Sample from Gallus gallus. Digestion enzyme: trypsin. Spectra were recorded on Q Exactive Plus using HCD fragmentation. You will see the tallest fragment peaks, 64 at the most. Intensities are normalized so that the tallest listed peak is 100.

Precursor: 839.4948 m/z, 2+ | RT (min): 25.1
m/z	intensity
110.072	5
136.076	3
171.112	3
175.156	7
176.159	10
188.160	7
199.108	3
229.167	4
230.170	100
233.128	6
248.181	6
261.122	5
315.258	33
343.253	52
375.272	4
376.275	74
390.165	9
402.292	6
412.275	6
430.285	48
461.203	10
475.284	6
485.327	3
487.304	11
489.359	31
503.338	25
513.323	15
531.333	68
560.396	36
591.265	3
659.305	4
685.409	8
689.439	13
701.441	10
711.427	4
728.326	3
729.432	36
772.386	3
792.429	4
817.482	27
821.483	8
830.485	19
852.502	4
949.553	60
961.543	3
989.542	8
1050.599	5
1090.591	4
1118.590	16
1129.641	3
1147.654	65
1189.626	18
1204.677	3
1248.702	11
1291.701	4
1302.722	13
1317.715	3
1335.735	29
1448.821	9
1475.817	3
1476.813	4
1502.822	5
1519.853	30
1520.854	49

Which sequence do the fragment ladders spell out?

At charge 2+, a precursor m/z of 839.4948 gives a neutral mass of 1676.975 Da.

y ions: C-terminus first, starting mass water plus a proton (19.018):
y1 376.275: +357.257 = K(+229.16)
y2 489.359: +113.084 = L/I
y3 560.396: +71.037 = A
y4 689.439: +129.043 = E
y5 852.502: +163.063 = Y
y6 949.553: +97.051 = P
y7 1050.599: +101.046 = T
y8 1147.654: +97.055 = P
y9 1248.702: +101.048 = T
y10 1335.735: +87.033 = S
MH+ minus the last y ion: 342.25 = L/I with the terminal +229.16

We read the b series from the N-terminus, starting from a proton (1.007):
b1 343.253: +342.246 = L/I with the terminal +229.16
b2 430.285: +87.032 = S
b3 531.333: +101.048 = T
b5 729.432: +198.099 = a gap, perhaps P + T
b7 989.542: +260.110 = a gap, perhaps L/I + M(+15.99), or P + Y
b8 1118.590: +129.048 = E
b9 1189.626: +71.036 = A
b10 1302.722: +113.096 = L/I
From the end of the b ladder to the whole peptide (MH+, less water): 357.25 = K(+229.16)

So the match is [TMT6plex]-LSTPTPYEAIK[TMT6plex], and its mass works out to 1676.975 Da. The ladders do not distinguish L from I.

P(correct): 99%
Peak identities: Imm-Y (136.076), internal-TP-28 (171.112), internal-TP (199.108), tag ion (230.170), internal-PY-28 (233.128), internal-PY (261.122), a1 (315.258), b1 (343.253), y1 (376.275), internal-PYE (390.165), a2 (402.292), b2-18 (412.275), b2 (430.285), internal-PYEA (461.203), y6^2+ (475.284), y2 (489.359), a3 (503.338), b3-18 (513.323), b3 (531.333), y3 (560.396), internal-PTPYEA (659.305), y4 (689.439), a5 (701.441), b5-18 (711.427), b5 (729.432), parent-18^2+ (830.485), y5 (852.502), y6 (949.553), b7 (989.542), y7 (1050.599), a8 (1090.591), b8 (1118.590), y8-18 (1129.641), y8 (1147.654), b9 (1189.626), y9 (1248.702), b10 (1302.722), y10-18 (1317.715), y10 (1335.735)